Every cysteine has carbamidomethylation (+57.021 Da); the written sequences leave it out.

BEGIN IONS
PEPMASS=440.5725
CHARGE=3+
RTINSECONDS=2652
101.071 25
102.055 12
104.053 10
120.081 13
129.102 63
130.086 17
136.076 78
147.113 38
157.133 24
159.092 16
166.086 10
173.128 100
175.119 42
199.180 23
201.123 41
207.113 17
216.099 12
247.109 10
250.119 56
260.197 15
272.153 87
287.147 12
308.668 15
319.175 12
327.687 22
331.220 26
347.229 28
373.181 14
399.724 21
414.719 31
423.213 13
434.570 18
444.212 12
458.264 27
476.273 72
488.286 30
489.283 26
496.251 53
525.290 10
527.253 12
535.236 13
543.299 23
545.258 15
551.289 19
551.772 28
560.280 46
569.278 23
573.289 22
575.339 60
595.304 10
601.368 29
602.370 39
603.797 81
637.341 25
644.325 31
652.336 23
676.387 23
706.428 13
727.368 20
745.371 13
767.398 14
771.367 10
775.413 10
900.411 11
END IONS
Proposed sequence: SLKEDATVESLK
P(correct): 99%
Could also be: none
Modified residues: none
Formula: C56H98N14O22
Precursor error: -1.8 ppm
Intensity explained: 40%
Bond coverage: 10 of 11
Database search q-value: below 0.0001
Measured neutral mass: 1318.696 Da
Fragment matches: 173.128 a2, 476.273 y4, 129.102 y1-H2O, 575.339 y5, 496.251 y9^2, 201.123 b2, 147.113 y1, 644.325 b6, 347.229 y3, 458.264 b4, 676.387 y6, 573.289 b5, 727.368 b7-H2O, 551.289 y10-H2O^2, 434.570 precursor-H2O^3, 130.086 y1-NH3, 260.197 y2, 423.213 y8-NH3^2, 745.371 b7, 102.055 E immonium, 444.212 int(KEDA), 287.147 b5^2

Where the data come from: The proteins were cleaved with trypsin. The instrument in this experiment was Orbitrap Exploris 480; ions were fragmented by HCD.